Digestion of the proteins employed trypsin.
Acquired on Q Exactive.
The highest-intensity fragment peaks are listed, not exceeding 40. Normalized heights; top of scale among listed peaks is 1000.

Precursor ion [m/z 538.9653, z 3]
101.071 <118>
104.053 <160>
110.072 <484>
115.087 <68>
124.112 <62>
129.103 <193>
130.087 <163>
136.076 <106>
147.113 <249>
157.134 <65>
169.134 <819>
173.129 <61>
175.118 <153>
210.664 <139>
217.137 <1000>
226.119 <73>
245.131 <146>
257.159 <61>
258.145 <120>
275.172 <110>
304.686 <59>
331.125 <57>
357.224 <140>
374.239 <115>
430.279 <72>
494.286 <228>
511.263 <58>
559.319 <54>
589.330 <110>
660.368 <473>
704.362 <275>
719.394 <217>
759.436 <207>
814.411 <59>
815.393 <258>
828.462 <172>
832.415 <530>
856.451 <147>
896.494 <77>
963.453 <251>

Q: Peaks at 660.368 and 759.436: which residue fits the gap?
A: A residue mass of 99.068, that of valine (V), matches the observed gap of 99.068.

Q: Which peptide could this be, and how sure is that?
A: {"SIRHPQHVTEAALR": "99%"}

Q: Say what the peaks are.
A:
ion	m/z
y1	175.118
y4	430.279
y5	559.319
y6	660.368
y7	759.436
y8	896.494
b3	357.224
b4	494.286
b6	719.394
b7	856.451
a2	173.129
a7	828.462
immonium Q	101.071
immonium H	110.072

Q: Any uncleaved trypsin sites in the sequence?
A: Missed cleavages: 1; C-terminal to R3.

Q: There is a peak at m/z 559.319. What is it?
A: That peak, m/z 559.319, is y5: the last 5 residues (EAALR), charge 1+.